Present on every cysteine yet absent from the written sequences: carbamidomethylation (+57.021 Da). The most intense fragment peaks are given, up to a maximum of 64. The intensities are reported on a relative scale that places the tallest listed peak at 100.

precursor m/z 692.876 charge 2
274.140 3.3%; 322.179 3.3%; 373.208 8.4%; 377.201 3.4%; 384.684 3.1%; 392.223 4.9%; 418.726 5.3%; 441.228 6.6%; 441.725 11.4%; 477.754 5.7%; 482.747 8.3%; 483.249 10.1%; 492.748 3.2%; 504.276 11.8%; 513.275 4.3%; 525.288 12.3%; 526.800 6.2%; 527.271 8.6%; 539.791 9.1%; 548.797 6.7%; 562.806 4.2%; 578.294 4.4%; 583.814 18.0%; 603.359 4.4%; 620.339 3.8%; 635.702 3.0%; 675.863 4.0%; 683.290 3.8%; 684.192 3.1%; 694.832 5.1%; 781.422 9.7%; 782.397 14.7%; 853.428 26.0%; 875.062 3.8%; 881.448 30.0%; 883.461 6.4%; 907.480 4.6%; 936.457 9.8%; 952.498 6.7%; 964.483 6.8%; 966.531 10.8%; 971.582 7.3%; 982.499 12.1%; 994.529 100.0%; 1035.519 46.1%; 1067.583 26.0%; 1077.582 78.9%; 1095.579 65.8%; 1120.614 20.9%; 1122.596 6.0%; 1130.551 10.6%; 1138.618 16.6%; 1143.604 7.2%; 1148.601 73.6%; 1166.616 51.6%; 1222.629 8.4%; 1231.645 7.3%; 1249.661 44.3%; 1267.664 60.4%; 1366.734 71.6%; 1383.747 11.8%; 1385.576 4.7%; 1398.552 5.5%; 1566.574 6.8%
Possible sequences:
- LQDRGPDVLTATV (secure, 99%)
Monoisotopic mass: 1383.7358 Da; Share of listed intensity explained: 50%; Bonds covered: 7 of 12; Protein: Inter-alpha-trypsin inhibitor heavy chain H4 (ITIH4, Q14624); Location: 497-509; Precursor neutral mass: 1383.737 Da; Stretches of unproven order: L1-Q2, D3-R4, G5-V8
Annotation: y11+ (1143.60) | b4+ (513.28) | b8+ (881.45) | b8++ (441.23) | b9+ (994.53) | b10+ (1095.58) | b11+ (1166.62) | b11++ (583.81) | b12+ (1267.66) | y4-H2O+ (373.21) | b11-H2O+ (1148.60) | b12-H2O+ (1249.66) | a9+ (966.53) | a10+ (1067.58) | a11+ (1138.62) | int(TAT) (274.14)

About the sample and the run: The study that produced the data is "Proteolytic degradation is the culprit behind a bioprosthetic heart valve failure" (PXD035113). organism=Homo sapiens. Digestion of the proteins employed trypsin. Instrument used: maXis.